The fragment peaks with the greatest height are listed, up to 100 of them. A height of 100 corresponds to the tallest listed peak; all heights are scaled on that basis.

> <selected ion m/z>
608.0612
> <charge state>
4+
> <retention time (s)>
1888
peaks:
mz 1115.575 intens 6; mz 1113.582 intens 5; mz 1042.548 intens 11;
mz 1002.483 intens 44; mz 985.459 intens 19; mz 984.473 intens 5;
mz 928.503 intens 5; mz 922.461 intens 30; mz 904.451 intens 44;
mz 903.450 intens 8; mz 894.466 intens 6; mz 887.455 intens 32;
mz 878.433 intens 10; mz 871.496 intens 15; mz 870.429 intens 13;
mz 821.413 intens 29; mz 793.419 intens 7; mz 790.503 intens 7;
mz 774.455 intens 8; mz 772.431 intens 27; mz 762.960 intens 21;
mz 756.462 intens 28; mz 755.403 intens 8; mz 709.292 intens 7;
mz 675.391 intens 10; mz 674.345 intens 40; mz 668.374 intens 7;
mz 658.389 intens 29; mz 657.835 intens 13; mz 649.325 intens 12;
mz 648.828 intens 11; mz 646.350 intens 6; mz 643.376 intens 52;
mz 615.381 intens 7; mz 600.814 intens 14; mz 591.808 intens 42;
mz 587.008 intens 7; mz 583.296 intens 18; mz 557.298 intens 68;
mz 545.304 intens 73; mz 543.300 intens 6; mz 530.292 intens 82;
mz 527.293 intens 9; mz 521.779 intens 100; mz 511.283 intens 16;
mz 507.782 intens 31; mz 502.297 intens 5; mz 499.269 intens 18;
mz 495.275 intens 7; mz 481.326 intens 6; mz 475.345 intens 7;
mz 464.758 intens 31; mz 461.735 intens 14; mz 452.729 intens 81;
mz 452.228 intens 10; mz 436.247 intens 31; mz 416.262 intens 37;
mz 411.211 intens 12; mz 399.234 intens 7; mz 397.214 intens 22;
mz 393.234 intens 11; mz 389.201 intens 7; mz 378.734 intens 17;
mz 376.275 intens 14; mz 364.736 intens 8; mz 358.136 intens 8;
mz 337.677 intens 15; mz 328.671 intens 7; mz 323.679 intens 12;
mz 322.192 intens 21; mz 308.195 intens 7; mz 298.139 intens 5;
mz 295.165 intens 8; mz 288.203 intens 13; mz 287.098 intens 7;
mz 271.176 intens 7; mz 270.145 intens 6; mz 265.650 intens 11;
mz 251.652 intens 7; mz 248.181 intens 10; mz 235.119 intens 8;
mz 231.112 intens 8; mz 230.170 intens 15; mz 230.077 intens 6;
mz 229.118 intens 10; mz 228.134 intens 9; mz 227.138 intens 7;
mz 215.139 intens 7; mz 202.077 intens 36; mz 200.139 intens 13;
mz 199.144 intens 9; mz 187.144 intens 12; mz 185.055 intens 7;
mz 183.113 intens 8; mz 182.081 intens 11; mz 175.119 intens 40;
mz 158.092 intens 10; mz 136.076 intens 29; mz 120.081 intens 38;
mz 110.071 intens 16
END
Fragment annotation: 175.12 is y1+, 288.20 is y2+, 416.26 is y3+, 545.30 is y4+, 658.39 is y5+, 772.43 is y6+, 887.46 is y7+, 1002.48 is y8+, 1115.58 is y9+, 393.23 is b1+, 530.29 is b2+, 265.65 is b2++, 643.38 is b3+, 322.19 is b3++, 756.46 is b4+, 378.73 is b4++, 436.25 is b5++, 928.50 is b6+, 464.76 is b6++, 1042.55 is b7+, 521.78 is b7++, 1113.58 is b8+, 557.30 is b8++, 600.81 is b9++, 657.84 is b10++, 158.09 is y1-NH3+, 271.18 is y2-NH3+, 399.23 is y3-NH3+, 527.29 is y4-H2O+, 755.40 is y6-NH3+, 870.43 is y7-NH3+, 984.47 is y8-H2O+, 985.46 is y8-NH3+, 591.81 is b9-H2O++, 648.83 is b10-H2O++, 649.33 is b10-NH3++, 502.30 is a2+, 615.38 is a3+, 200.14 is internal NL-CO, 228.13 is internal NL, 229.12 is internal IN[Deamidated], 230.08 is internal DN, 287.10 is internal N[Deamidated]GN, 358.14 is internal N[Deamidated]GNA, 110.07 is imm. H, 136.08 is imm. Y, 230.17 is intact tag
Peptide candidates:
* [TMT6plex]-YHIIN[Deamidated]GNASNLDDNLEQIR 0.99
PTMs: a TMT 6/10/11-plex tag on the N-terminus and deamidation on N5 | Theoretical neutral mass: 2428.2186 Da | Intensity explained: 58% | Bonds covered: 18 of 18 | Protein: M13 family peptidase (EU348_16575, A0A411DQS2) | Position in protein: 326-344 | Measured neutral mass: 2428.216 Da | Residues whose order the peaks leave open: none

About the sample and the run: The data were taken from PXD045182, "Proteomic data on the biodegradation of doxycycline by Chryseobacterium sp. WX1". In terms of species, the sample is from Chryseobacterium sp. P567. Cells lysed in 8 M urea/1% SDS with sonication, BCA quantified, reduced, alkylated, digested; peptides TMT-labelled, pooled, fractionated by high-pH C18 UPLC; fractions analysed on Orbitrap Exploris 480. Sample conditions: strain: WX1; material: cells; time: 24 h; medium: doxycycline degradation medium. Proteolysis was carried out with trypsin. These are HCD spectra acquired on Orbitrap Exploris 480.